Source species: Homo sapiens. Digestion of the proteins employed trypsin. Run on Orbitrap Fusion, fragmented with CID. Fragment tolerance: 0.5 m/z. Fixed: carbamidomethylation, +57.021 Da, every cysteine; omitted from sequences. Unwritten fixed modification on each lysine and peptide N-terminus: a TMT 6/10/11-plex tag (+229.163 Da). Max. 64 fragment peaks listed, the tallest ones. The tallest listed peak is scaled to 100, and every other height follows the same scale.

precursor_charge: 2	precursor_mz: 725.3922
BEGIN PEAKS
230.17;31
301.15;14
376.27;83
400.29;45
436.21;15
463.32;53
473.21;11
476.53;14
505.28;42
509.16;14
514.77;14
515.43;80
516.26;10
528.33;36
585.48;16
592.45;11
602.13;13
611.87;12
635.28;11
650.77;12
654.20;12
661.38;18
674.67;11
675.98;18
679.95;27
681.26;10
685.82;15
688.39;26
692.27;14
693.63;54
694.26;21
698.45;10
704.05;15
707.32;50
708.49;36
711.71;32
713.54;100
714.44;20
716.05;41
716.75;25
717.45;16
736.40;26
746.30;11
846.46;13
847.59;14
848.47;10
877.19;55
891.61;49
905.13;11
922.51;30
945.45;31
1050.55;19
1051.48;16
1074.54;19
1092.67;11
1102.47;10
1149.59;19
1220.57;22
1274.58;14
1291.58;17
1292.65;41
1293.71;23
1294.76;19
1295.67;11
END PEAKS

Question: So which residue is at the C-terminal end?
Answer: K, that is, lysine.

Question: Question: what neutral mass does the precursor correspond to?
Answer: The neutral mass is 1448.770 Da, from (m/z − 1.00728) × 2.

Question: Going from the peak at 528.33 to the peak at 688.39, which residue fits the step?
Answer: The spacing comes out at 160.06. That corresponds to cysteine (C) with carbamidomethylation, residue mass 160.03.

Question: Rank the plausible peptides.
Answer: {"AVQCQEEK": 0.99}

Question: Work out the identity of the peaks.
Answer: y1 = 376.27 | b2 = 400.29 | y2 = 505.28 | precursor-H2O^2 = 716.05 | b3 = 528.33 | b6 = 945.45 | y5 = 922.51 | b4 = 688.39 | y6 = 1050.55 | y7 = 1149.59 | b7 = 1074.54 | y6+i = 1051.48 | b1 = 301.15

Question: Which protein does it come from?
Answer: Ankyrin repeat domain-containing protein 26 (ANKRD26, Q9UPS8), residues 120 to 127.

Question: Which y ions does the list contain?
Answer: y1, y2, y5, y6 and y7.

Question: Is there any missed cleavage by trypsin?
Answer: No missed cleavages.